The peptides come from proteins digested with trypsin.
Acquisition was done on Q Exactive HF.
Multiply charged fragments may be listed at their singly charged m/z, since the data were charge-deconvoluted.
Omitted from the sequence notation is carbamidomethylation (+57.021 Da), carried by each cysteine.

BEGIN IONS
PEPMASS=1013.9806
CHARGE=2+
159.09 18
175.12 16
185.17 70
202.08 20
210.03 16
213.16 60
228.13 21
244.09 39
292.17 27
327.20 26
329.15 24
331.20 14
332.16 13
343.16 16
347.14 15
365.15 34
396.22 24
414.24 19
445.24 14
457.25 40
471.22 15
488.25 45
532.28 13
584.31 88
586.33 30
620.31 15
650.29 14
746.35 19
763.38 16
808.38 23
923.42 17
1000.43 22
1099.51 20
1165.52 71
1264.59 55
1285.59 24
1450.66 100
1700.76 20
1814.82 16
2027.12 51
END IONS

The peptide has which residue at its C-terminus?
Phenylalanine, written F.

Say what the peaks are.
329.15 = y2, 457.25 = y3, 620.31 = y4, 808.38 = y6, 923.42 = y7, 1165.52 = y9, 1264.59 = y10, 1450.66 = y11, 1700.76 = y13, 1814.82 = y14, 213.16 = b2, 327.20 = b3, 414.24 = b4, 763.38 = b6, 396.22 = b4-H2O, 746.35 = b6-NH3, 185.17 = a2, 202.08 = internal-NS, 228.13 = internal-LN, 244.09 = internal-QD, 292.17 = internal-YK, 347.14 = internal-NSY-H2O, 365.15 = internal-NSY, 159.09 = W immonium

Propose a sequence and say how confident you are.
VLNSYWVNQDSTYKYF (confident)